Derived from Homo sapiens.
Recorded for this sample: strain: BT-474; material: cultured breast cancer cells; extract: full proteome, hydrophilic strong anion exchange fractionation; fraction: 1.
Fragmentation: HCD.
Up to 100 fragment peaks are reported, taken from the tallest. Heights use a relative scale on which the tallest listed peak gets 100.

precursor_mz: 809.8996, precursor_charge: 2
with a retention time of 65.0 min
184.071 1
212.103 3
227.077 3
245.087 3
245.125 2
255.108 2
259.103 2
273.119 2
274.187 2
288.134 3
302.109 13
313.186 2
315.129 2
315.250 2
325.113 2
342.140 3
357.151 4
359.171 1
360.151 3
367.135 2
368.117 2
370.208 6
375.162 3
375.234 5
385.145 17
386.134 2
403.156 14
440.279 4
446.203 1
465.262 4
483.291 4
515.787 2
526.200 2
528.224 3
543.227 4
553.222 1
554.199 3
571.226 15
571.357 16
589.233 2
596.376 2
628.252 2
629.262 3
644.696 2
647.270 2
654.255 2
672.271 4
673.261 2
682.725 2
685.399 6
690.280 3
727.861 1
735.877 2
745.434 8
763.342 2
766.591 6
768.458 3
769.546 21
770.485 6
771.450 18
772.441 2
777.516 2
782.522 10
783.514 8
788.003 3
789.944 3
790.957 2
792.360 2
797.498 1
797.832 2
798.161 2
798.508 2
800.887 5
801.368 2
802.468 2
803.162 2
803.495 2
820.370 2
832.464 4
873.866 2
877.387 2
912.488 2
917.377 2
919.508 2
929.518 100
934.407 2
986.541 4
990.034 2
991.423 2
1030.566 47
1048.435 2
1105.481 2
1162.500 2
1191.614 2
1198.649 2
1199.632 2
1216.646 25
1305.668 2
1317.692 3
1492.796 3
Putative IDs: {"(carb)-SNGTWTPFNPVTVR": "99%"}
Elemental formula: C72H107N21O22 | Precursor error: -3.3 ppm | Bonds covered: 10 of 13 | Protein match: Programmed cell death protein 6 (PDCD6, O75340) | Organism: Homo sapiens | Observed mass: 1617.785 Da | Order not fixed by the main ion series: S1-N2, P10-V11, V13-R14
Peak annotations: {"929.518": "y8", "1030.566": "y9", "1216.646": "y10", "385.145": "b4-H2O", "571.357": "y5", "571.226": "b5-H2O", "403.156": "b4", "302.109": "b3", "685.399": "y6", "375.234": "y3", "672.271": "b6-H2O", "465.262": "y8++", "832.464": "y7", "288.134": "internal-TW", "1317.692": "y11", "690.280": "b6", "227.077": "b2-H2O", "375.162": "a4", "245.087": "b2", "212.103": "internal-NP", "255.108": "internal-NGT-H2O", "917.377": "b8-NH3", "273.119": "internal-NGT", "515.787": "y9++", "934.407": "b8", "386.134": "b4-NH3", "274.187": "y2", "912.488": "y8-NH3", "589.233": "b5", "673.261": "b6-NH3", "735.877": "y13-H2O++", "359.171": "internal-PFN", "446.203": "internal-GTWT"}